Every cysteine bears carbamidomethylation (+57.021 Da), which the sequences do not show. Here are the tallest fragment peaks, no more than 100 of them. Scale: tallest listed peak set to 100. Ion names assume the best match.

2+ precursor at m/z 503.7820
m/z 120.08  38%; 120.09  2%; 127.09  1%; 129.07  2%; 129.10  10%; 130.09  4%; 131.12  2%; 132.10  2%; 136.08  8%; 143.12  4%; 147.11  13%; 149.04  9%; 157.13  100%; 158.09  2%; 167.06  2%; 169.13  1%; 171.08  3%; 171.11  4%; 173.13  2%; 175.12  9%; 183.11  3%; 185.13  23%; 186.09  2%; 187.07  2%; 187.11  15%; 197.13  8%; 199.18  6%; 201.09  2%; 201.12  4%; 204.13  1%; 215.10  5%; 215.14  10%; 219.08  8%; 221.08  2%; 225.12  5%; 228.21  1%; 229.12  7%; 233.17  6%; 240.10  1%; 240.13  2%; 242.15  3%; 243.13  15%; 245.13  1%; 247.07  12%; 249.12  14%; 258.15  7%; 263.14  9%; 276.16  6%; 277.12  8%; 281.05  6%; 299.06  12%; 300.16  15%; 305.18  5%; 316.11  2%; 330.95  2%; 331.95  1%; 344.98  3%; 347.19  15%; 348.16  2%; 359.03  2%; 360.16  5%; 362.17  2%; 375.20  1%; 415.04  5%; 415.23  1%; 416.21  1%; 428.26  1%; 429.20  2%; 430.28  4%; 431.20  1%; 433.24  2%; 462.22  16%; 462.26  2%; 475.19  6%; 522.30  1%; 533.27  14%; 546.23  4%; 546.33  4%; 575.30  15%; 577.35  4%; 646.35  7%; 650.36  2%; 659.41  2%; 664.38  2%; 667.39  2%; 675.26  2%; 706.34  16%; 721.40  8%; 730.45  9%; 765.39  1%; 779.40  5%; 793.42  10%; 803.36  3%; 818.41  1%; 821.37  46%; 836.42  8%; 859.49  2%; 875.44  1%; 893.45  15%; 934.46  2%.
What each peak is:
- 147.11: y1 +K
- 204.13: y2 +G
- 305.18: y3 +T
- 433.24: y4 +Q
- 546.33: y5 +L
- 659.41: y6 +L
- 730.45: y7 +A
- 859.49: y8 +E
- 277.12: b2 +FE
- 348.16: b3 +A
- 129.10: y1-H2O
- 130.09: y1-NH3
- 187.11: y2-NH3
- 415.23: y4-H2O
- 416.21: y4-NH3
- 249.12: a2
- 120.08: imm F
Match: FEALLQTGK
Confidence: 0.99
Lower-ranked matches: none in contention
Chemical formula: C46H75N11O14
Calculated monoisotopic mass: 1005.5495 Da
Intensity explained: 19%
Backbone bonds with an ion: 8 of 8
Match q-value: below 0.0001
Taxon: Homo sapiens
Observed mass: 1005.549 Da
Residues the ladder does not order: none
Probable second peptide in the scan: ALDMLDAEK [z=2] - b2 185.13, y2 276.16, b3 300.16, y3 347.19, b4 431.20, y4 462.22, y5 575.30, y6 706.34, y7 821.37, y8 934.46

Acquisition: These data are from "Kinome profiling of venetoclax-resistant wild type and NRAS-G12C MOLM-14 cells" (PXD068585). Species: Homo sapiens. Recorded for this sample: strain: MOLM-14; material: cells; genotype: NRAS G12C; extract: multiplexed kinase inhibitor bead enrichment. Protease: trypsin. The instrument was Q Exactive HF, and the fragmentation method was HCD.